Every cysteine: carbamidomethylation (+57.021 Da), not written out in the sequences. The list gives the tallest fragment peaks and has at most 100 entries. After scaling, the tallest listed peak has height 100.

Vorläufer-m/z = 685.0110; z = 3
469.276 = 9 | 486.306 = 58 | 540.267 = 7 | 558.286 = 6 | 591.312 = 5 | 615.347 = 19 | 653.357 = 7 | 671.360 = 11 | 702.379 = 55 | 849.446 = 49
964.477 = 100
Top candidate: VEIESLFDGVDFSEPLTR
Reliability: high, 90%
Modified residues: none
Chemical formula: C92H141N21O32
Calculated monoisotopic mass: 2052.0052 Da
Bond coverage: 7 of 17
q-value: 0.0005
Precursor neutral mass: 2052.011 Da
Order not shown by the fragments: V1-S5, F7-V10, P15-R18
Identified fragments:
m/z 486.306: y4
m/z 615.347: y5
m/z 702.379: y6
m/z 849.446: y7
m/z 964.477: y8
m/z 558.286: b5
m/z 671.360: b6
m/z 469.276: y4-NH3
m/z 540.267: b5-H2O
m/z 653.357: b6-H2O

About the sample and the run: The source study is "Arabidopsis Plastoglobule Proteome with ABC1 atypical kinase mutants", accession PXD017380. The sample under study is from Arabidopsis thaliana. Protease for the digest: trypsin. Acquisition was done on Q Exactive.